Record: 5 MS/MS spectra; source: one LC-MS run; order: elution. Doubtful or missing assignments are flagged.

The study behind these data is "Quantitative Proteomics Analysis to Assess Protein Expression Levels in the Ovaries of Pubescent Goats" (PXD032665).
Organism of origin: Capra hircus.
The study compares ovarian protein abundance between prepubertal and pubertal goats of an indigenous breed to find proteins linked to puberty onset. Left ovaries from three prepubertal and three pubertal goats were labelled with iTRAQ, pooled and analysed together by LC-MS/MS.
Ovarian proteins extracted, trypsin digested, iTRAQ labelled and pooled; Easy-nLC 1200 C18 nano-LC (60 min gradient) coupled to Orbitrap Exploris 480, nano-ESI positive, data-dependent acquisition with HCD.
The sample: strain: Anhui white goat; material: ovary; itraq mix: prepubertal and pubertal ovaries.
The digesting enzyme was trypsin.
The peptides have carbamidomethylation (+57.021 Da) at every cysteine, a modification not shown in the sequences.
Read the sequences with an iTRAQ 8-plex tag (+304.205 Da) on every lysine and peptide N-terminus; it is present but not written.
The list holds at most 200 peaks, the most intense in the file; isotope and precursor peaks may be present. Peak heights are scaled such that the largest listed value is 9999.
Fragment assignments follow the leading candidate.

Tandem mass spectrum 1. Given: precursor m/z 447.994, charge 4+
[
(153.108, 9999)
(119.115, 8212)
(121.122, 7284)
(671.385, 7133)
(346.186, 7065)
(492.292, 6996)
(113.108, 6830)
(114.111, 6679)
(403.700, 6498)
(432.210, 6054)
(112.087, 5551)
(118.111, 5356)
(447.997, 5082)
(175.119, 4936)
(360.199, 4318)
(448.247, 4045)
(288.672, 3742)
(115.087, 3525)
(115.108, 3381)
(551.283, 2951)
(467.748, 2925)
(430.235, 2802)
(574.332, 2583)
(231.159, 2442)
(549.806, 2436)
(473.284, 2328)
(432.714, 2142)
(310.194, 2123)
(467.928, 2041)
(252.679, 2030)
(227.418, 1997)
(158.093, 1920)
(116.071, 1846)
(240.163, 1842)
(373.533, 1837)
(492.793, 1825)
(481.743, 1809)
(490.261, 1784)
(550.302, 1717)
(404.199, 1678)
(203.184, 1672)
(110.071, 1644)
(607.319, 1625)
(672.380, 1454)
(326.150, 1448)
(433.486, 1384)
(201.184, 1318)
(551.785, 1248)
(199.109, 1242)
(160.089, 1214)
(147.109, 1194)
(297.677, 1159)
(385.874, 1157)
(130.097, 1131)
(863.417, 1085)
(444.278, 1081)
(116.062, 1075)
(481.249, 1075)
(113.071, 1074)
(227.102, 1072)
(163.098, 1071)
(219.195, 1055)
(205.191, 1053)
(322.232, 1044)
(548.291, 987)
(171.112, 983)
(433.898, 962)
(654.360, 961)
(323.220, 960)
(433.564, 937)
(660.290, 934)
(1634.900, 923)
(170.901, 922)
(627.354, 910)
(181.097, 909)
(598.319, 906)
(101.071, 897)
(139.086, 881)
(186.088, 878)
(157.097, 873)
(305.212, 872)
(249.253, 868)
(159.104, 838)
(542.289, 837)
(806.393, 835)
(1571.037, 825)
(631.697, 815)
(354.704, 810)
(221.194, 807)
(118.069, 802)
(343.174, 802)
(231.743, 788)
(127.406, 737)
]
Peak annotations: 175.119 -> y1 +R, 360.199 -> y3 +GQ, 473.284 -> y4 +I, 574.332 -> y5 +T, 671.385 -> y6 +P, 492.292 -> y9^2 +GVR, 549.806 -> y10^2 +N(deam), 607.319 -> y11^2 +D, 231.159 -> b1^2 +R, 288.672 -> b2^2 +D, 346.186 -> b3^2 +D, 806.393 -> b4 +N(deam), 403.700 -> b4^2, 863.417 -> b5 +G, 432.210 -> b5^2, 481.743 -> b6^2 +V, 373.533 -> b7^3 +R, 158.093 -> y1-NH3, 343.174 -> y3-NH3, 654.360 -> y6-NH3, 598.319 -> y11-H2O^2, 551.283 -> b7-NH3^2, 447.997 -> precursor^4, 157.097 -> GV internal, 171.112 -> IG internal, 181.097 -> PT-H2O internal, 186.088 -> GQ internal, 199.109 -> PT internal, 101.071 -> imm. Q, 112.087 -> imm. R-NH3, 305.212 -> tag ion, 113.108 -> reporter ion, 114.111 -> reporter ion, 115.108 -> reporter ion, 118.111 -> reporter ion, 119.115 -> reporter ion, 121.122 -> reporter ion, 404.199 -> b4^2 M+1, 432.714 -> b5^2 M+1, 448.247 -> precursor^4 M+1, 492.793 -> y9^2 M+1, 550.302 -> y10^2 M+1, 551.785 -> b7-NH3^2 M+1
Best hit: RDDN(deam)GVRPTIGQR - almost certain

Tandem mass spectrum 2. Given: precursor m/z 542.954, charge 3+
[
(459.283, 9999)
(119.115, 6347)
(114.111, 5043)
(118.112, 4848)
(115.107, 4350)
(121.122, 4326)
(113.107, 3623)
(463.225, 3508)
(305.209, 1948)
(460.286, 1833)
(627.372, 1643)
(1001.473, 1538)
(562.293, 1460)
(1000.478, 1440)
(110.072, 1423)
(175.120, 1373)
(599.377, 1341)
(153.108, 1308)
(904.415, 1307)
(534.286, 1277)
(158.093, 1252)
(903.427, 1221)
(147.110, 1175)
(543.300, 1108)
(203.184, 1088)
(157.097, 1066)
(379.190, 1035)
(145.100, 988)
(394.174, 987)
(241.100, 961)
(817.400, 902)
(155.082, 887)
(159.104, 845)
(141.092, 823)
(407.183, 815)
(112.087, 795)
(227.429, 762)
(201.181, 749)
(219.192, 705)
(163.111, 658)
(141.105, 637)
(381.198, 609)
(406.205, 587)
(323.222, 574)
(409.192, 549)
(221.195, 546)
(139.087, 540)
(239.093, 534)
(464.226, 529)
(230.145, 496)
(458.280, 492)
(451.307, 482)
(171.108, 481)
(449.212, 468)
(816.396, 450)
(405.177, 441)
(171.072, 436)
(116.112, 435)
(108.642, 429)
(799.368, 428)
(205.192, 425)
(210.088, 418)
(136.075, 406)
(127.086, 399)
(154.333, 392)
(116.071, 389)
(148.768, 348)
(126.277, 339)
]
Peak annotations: 175.120 -> y1 +R, 406.205 -> y4 +SSG, 463.225 -> y5 +G, 562.293 -> y6 +V, 816.396 -> y9 +GT(-h2o)N, 903.427 -> y10 +S, 1000.478 -> y11 +P, 459.283 -> b2 +PG, 627.372 -> b4 +PA, 158.093 -> y1-NH3, 799.368 -> y9-NH3, 599.377 -> a4, 112.087 -> imm. R-NH3, 113.107 -> reporter ion, 114.111 -> reporter ion, 115.107 -> reporter ion, 116.112 -> reporter ion, 118.112 -> reporter ion, 119.115 -> reporter ion, 121.122 -> reporter ion, 460.286 -> b2 M+1, 464.226 -> y5 M+1, 1001.473 -> y11 M+1
Best hit: PGPAPSGT(-h2o)NVGSSGR - more likely than not

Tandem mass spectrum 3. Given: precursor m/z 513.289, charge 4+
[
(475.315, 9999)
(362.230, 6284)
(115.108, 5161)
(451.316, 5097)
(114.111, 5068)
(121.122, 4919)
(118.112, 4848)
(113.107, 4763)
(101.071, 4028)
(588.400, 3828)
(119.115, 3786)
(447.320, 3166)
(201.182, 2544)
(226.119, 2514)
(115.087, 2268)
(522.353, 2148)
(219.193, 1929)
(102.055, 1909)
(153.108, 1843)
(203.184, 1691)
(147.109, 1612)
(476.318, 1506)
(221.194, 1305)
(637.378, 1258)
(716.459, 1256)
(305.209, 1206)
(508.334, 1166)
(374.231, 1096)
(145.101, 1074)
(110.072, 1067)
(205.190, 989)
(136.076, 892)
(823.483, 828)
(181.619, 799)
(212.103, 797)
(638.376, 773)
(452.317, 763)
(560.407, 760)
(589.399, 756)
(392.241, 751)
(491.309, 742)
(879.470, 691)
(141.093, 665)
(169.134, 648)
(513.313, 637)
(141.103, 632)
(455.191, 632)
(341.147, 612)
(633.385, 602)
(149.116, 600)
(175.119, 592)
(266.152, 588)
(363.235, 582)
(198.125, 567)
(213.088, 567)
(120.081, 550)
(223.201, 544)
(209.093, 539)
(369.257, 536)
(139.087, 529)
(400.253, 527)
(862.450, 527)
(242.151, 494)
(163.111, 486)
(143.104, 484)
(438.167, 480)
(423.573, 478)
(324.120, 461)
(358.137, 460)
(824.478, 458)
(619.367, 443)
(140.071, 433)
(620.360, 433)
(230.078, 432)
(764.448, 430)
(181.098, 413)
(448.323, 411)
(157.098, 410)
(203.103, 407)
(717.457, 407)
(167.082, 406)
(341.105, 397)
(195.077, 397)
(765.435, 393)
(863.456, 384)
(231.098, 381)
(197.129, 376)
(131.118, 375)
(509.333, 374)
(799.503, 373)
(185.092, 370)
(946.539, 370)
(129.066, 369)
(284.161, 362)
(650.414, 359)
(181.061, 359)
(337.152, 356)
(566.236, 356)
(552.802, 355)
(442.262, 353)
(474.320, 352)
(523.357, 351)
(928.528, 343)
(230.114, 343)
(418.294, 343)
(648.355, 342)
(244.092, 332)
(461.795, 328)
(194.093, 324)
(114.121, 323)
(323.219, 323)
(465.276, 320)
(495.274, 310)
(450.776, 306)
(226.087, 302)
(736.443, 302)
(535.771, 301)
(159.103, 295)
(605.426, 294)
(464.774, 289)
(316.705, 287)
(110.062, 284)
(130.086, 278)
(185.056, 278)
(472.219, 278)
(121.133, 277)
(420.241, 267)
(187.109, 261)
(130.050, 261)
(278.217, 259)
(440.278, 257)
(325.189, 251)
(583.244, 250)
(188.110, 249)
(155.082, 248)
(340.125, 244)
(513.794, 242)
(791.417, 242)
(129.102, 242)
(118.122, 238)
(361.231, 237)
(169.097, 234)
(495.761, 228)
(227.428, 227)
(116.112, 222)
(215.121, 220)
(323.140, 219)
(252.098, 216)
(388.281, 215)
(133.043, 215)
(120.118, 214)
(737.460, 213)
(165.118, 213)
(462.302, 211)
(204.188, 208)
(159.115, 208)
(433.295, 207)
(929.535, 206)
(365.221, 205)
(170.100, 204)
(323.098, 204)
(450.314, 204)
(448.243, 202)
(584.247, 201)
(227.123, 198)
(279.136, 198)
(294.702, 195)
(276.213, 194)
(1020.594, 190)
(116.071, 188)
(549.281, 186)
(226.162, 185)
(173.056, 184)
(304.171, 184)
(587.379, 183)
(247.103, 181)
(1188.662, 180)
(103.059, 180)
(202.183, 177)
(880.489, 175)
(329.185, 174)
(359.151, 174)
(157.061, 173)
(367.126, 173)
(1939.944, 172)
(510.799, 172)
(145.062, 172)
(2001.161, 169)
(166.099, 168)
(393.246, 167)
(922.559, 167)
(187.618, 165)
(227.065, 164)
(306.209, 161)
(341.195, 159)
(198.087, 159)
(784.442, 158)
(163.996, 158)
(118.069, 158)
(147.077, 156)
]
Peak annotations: 451.316 -> y1 +K, 226.162 -> y1^2, 522.353 -> y2 +A, 650.414 -> y3 +Q, 765.435 -> y4 +N(deam), 879.470 -> y5 +N, 552.802 -> y7^2 +PQ, 362.230 -> b1 +G, 475.315 -> b2 +L, 588.400 -> b3 +L, 716.459 -> b4 +Q, 946.539 -> b6 +TE, 633.385 -> y3-NH3, 862.450 -> y5-NH3, 495.761 -> y6-NH3^2, 799.503 -> b5-H2O, 928.528 -> b6-H2O, 447.320 -> a2, 560.407 -> a3, 359.151 -> QTE internal, 583.244 -> PQNN(deam)Q internal, 101.071 -> imm. Q, 102.055 -> imm. E, 305.209 -> tag ion, 113.107 -> reporter ion, 114.111 -> reporter ion, 114.121 -> reporter ion, 115.108 -> reporter ion, 116.112 -> reporter ion, 118.112 -> reporter ion, 118.122 -> reporter ion, 119.115 -> reporter ion, 120.118 -> reporter ion, 121.122 -> reporter ion, 103.059 -> imm. E M+1, 306.209 -> tag ion M+1, 363.235 -> b1 M+1, 448.323 -> a2 M+1, 452.317 -> y1 M+1, 476.318 -> b2 M+1, 523.357 -> y2 M+1, 589.399 -> b3 M+1, 717.457 -> b4 M+1, 863.456 -> y5-NH3 M+1, 929.535 -> b6-H2O M+1
Best hit: GLLQTEPQNN(deam)QAK - about even; alternatively GLLQTEPQN(deam)NQAK - less likely

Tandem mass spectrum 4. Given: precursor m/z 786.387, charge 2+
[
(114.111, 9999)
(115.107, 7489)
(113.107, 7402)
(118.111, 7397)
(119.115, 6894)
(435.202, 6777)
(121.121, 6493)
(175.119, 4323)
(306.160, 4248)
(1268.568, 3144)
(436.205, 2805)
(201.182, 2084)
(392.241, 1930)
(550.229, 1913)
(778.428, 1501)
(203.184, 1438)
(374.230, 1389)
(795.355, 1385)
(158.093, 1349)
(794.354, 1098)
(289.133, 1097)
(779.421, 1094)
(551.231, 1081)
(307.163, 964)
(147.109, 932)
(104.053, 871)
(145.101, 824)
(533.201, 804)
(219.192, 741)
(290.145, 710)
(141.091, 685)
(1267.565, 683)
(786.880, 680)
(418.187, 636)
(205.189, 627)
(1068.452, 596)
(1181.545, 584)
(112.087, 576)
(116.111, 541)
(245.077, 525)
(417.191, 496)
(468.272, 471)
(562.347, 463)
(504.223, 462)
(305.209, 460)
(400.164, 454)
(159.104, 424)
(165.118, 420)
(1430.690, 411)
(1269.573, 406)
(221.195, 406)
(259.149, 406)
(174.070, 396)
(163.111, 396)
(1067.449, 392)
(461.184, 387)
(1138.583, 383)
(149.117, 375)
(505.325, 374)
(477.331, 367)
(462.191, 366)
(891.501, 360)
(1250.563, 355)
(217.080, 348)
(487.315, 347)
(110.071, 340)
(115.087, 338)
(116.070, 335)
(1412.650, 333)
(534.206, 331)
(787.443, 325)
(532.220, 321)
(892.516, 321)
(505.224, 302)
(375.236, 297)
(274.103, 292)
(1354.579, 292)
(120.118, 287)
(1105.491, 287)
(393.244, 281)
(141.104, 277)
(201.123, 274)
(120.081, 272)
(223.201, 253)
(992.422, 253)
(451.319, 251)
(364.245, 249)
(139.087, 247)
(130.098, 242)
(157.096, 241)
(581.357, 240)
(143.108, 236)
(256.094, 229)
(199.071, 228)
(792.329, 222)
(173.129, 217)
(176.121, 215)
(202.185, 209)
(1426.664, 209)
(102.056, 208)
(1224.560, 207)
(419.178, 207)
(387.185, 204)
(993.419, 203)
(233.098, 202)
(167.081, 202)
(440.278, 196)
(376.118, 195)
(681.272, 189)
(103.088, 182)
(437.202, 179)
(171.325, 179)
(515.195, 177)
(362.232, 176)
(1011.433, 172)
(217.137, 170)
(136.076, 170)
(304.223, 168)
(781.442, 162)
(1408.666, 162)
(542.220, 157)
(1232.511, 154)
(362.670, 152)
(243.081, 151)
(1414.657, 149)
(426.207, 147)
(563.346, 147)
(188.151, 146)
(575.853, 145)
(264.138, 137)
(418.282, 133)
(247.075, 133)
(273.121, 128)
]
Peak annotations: 175.119 -> y1 +R, 306.160 -> y2 +M, 435.202 -> y3 +E, 550.229 -> y4 +N(deam), 681.272 -> y5 +M, 794.354 -> y6 +L, 1067.449 -> y9 +GTD, 392.241 -> b1 +S, 505.325 -> b2 +L, 562.347 -> b3 +G, 778.428 -> b5 +TD, 891.501 -> b6 +L, 158.093 -> y1-NH3, 289.133 -> y2-NH3, 417.191 -> y3-H2O, 532.220 -> y4-H2O, 533.201 -> y4-NH3, 992.422 -> y8-H2O, 487.315 -> b2-H2O, 364.245 -> a1, 477.331 -> a2, 199.071 -> TD-H2O internal, 217.080 -> TD internal, 245.077 -> N(deam)E internal, 247.075 -> MN(deam) internal, 256.094 -> GTD-H2O internal, 274.103 -> GTD internal, 376.118 -> MN(deam)E internal, 387.185 -> LGTD internal, 102.056 -> imm. E, 104.053 -> imm. M, 112.087 -> imm. R-NH3, 113.107 -> reporter ion, 114.111 -> reporter ion, 115.107 -> reporter ion, 116.111 -> reporter ion, 118.111 -> reporter ion, 119.115 -> reporter ion, 120.118 -> reporter ion, 121.121 -> reporter ion, 176.121 -> y1 M+1, 307.163 -> y2 M+1, 393.244 -> b1 M+1, 436.205 -> y3 M+1, 534.206 -> y4-NH3 M+1, 551.231 -> y4 M+1, 563.346 -> b3 M+1, 993.419 -> y8-H2O M+1
Best hit: SLGTDLMN(deam)EMR - almost certain

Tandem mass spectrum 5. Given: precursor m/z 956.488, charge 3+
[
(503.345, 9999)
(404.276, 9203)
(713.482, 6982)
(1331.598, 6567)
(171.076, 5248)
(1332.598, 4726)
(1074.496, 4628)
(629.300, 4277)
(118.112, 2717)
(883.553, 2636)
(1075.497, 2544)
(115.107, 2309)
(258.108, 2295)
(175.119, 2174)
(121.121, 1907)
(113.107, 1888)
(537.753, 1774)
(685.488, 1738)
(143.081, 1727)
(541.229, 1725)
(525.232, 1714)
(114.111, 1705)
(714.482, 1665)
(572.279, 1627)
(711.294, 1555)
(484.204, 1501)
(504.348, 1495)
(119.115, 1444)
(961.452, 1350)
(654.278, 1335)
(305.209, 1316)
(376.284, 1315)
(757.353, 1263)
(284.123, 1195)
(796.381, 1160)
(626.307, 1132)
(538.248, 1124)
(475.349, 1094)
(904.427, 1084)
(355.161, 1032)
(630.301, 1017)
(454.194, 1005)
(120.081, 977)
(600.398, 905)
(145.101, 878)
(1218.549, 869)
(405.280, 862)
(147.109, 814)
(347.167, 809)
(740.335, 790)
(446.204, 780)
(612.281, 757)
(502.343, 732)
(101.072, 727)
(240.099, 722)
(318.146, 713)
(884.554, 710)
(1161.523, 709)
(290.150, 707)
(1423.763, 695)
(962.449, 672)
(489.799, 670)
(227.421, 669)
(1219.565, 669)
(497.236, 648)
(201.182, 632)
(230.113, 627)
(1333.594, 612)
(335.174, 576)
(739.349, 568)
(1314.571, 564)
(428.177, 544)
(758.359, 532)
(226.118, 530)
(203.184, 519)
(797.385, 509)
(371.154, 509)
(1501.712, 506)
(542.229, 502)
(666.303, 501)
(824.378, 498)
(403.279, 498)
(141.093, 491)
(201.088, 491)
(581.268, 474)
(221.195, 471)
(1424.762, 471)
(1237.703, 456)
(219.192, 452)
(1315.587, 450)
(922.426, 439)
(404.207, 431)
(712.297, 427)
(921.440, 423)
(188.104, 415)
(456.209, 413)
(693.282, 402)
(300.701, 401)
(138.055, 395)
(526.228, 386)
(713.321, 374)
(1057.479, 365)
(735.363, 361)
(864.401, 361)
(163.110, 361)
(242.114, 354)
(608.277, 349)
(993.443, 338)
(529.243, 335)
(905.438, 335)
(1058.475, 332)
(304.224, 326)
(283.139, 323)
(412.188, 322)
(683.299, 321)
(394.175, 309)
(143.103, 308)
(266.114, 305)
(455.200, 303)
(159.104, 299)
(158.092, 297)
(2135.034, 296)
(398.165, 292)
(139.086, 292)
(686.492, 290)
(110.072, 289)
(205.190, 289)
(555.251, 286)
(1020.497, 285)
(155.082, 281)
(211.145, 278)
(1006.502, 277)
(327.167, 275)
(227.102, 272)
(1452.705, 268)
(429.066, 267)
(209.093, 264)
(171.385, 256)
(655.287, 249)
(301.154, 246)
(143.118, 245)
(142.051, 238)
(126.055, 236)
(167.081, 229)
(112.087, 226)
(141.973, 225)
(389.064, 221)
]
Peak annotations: 175.119 -> y1 +R, 290.150 -> y2 +D, 347.167 -> y3 +G, 572.279 -> y5 +PQ, 629.300 -> y6 +G, 757.353 -> y7 +Q, 904.427 -> y8 +F, 961.452 -> y9 +G, 1074.496 -> y10 +P(ox), 537.753 -> y10^2, 1161.523 -> y11 +S, 581.268 -> y11^2, 1218.549 -> y12 +G, 1331.598 -> y13 +P(ox), 666.303 -> y13^2, 1501.712 -> y15 +GL, 404.276 -> b1 +V, 503.345 -> b2 +V, 600.398 -> b3 +P, 713.482 -> b4 +L, 883.553 -> b6 +P(ox)G, 1237.703 -> b10, 1423.763 -> b12 +EG, 158.092 -> y1-NH3, 555.251 -> y5-NH3, 612.281 -> y6-NH3, 739.349 -> y7-H2O, 740.335 -> y7-NH3, 1057.479 -> y10-NH3, 529.243 -> y10-NH3^2, 1314.571 -> y13-NH3, 376.284 -> a1, 475.349 -> a2, 685.488 -> a4, 143.081 -> P(ox)G-CO internal, 155.082 -> GP internal, 171.076 -> P(ox)G internal, 201.088 -> AE internal, 211.145 -> PL internal, 226.118 -> PQ internal, 227.102 -> P(ox)P(ox) internal, 240.099 -> GAE-H2O internal, 242.114 -> P(ox)GA internal, 258.108 -> GAE internal, 283.139 -> QGP internal, 284.123 -> P(ox)GP(ox) internal, 318.146 -> P(ox)GF internal, 355.161 -> P(ox)P(ox)GA internal, 371.154 -> P(ox)GAE internal, 398.165 -> PQGD internal, 428.177 -> P(ox)GAEG internal, 446.204 -> P(ox)GFQ internal, 454.194 -> P(ox)GP(ox)P(ox)G internal, 484.204 -> P(ox)P(ox)GAE internal, 525.232 -> P(ox)GP(ox)P(ox)GA internal, 101.072 -> imm. Q, 112.087 -> imm. R-NH3, 113.107 -> reporter ion, 114.111 -> reporter ion, 115.107 -> reporter ion, 118.112 -> reporter ion, 119.115 -> reporter ion, 121.121 -> reporter ion, 405.280 -> b1 M+1, 455.200 -> P(ox)GP(ox)P(ox)G internal M+1, 504.348 -> b2 M+1, 630.301 -> y6 M+1, 686.492 -> a4 M+1, 714.482 -> b4 M+1, 758.359 -> y7 M+1, 884.554 -> b6 M+1, 905.438 -> y8 M+1, 962.449 -> y9 M+1, 1058.475 -> y10-NH3 M+1, 1075.497 -> y10 M+1, 1332.598 -> y13 M+1, 1333.594 -> y13 M+2, 1424.762 -> b12 M+1
Best hit: VVPLP(ox)GP(ox)P(ox)GAEGLP(ox)GSP(ox)GFQGPQGDR - more likely than not